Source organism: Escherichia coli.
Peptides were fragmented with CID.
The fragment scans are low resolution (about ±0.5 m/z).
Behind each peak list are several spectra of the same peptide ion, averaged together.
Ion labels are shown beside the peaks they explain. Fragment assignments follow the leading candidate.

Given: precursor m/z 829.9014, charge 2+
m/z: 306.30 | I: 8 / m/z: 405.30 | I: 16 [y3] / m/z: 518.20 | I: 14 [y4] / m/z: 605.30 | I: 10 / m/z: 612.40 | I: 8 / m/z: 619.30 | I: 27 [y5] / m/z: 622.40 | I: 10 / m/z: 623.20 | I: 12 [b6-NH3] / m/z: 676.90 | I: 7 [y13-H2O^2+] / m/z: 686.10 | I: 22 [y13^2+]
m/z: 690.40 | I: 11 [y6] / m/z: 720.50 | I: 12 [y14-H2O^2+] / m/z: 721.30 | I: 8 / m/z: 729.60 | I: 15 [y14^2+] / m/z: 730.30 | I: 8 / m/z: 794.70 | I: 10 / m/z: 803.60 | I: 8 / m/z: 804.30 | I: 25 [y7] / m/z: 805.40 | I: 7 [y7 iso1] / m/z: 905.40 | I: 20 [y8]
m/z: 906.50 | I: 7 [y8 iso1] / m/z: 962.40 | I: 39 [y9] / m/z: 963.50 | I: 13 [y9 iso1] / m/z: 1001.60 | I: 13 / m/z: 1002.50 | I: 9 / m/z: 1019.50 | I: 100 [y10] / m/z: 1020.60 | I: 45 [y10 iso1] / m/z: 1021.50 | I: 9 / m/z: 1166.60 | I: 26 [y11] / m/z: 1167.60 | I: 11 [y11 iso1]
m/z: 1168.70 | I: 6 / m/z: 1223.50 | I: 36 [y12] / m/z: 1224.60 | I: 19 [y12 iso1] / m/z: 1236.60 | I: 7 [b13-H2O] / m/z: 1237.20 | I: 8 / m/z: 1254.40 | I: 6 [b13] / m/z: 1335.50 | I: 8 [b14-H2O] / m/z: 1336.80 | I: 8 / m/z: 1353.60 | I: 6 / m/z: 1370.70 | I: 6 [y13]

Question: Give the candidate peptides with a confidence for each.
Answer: SNSFGFGGTNATLVMR - very strong

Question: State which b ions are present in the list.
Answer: b13.